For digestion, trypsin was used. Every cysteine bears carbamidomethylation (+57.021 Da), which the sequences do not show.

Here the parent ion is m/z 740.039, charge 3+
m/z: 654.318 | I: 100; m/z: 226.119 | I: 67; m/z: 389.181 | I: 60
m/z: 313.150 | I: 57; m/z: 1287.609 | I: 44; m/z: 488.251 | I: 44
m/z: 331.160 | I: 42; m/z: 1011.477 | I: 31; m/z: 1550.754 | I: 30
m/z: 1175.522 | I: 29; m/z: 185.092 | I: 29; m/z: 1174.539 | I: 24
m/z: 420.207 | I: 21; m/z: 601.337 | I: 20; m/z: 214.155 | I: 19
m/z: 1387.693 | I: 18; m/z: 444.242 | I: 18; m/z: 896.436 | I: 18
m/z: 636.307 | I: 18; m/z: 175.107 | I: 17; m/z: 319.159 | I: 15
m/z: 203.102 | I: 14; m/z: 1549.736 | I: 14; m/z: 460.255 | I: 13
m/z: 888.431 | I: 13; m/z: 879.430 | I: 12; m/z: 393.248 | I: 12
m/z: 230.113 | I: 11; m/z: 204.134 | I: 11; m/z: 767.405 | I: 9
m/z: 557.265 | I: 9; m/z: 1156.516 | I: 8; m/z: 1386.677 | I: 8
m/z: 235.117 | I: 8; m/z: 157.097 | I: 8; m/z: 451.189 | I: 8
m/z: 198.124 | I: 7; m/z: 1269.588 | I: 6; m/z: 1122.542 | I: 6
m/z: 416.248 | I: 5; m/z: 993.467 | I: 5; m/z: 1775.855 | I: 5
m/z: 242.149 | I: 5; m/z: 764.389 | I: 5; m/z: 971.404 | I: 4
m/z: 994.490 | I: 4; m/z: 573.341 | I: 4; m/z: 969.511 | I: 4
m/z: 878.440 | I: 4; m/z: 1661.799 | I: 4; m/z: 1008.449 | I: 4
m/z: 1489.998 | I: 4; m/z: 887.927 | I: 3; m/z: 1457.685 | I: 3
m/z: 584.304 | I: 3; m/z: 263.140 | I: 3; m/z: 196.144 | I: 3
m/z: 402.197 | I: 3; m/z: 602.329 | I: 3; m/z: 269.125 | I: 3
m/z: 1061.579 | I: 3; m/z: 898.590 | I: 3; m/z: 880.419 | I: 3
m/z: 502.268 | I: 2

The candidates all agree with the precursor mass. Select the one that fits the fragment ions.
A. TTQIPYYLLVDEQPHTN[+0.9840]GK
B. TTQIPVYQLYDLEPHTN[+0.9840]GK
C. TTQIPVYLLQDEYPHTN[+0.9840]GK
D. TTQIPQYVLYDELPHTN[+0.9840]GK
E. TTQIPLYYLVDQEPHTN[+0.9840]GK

D = TTQIPQYVLYDELPHTN[+0.9840]GK. Totals of matched b and y ions: 9 for A, 13 for B, 9 for C, 16 for D and 9 for E.

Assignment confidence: secure
Peaks accounted for: a2 175.107 | b2-H2O 185.092 | PQ-CO internal 198.124 | b2 203.102 | y2 204.134 | QI-CO internal 214.155 | PQ internal 226.119 | TQ internal 230.113 | PH internal 235.117 | QI internal 242.149 | b3-H2O 313.150 | y3 319.159 | b3 331.160 | PQY internal 389.181 | y4-H2O 402.197 | a4 416.248 | y4 420.207 | b4 444.242 | PHTN[+0.9840] internal 451.189 | PQYV internal 488.251 | IPQY internal 502.268 | y5 557.265 | y6-H2O 636.307 | y6 654.318 | PQYVLY internal 764.389 | y7 767.405 | y8-H2O 878.440 | y8-NH3 879.430 | y15²⁺ 887.927 | y8 896.436 | y9-H2O 993.467 | y9 1011.477 | y10-H2O 1156.516 | y10 1174.539 | y11-H2O 1269.588 | y11 1287.609 | y12 1386.677 | y13 1549.736